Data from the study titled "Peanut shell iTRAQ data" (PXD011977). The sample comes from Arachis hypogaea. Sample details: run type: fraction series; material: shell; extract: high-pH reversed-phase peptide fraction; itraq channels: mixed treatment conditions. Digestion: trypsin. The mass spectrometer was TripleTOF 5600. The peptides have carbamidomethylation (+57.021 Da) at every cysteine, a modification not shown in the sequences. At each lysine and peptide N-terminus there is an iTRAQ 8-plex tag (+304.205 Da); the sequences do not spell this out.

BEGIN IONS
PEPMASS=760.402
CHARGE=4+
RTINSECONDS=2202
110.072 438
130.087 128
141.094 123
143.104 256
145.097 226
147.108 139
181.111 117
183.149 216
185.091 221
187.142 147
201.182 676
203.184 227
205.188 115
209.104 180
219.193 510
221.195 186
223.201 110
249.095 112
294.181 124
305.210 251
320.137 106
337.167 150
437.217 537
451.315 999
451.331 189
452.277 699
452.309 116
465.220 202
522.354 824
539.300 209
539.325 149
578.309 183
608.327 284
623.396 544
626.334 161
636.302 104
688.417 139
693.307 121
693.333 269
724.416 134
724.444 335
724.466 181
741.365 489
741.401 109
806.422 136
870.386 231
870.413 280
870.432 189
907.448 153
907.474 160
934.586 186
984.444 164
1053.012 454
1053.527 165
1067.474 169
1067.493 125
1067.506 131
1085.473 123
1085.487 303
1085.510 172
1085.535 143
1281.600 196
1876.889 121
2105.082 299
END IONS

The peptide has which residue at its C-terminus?
Lysine, written K.

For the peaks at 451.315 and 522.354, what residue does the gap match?
The gap amounts to 71.039; the matching residue is alanine (A) at residue mass 71.037.

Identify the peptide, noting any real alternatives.
FSSN[Deamidated]ENTLTLGAQHALDPLTTAK
Probability correct: 99%

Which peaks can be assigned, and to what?
m/z 110.072: immonium H
m/z 209.104: int(HA)
m/z 305.210: intact tag
m/z 451.315: y1
m/z 452.277: b1
m/z 522.354: y2
m/z 539.300: b2
m/z 608.327: b3-H2O
m/z 623.396: y3
m/z 626.334: b3
m/z 724.444: y4
m/z 741.365: b4
m/z 741.401: y11-NH3^2
m/z 870.413: b5
m/z 934.586: y6
m/z 984.444: b6
m/z 1053.012: b17^2
m/z 1067.493: b7-H2O
m/z 1085.510: b7
m/z 1281.600: b9-H2O
m/z 1876.889: b15
m/z 2105.082: b17

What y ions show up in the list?
y1, y2, y3, y4 and y6.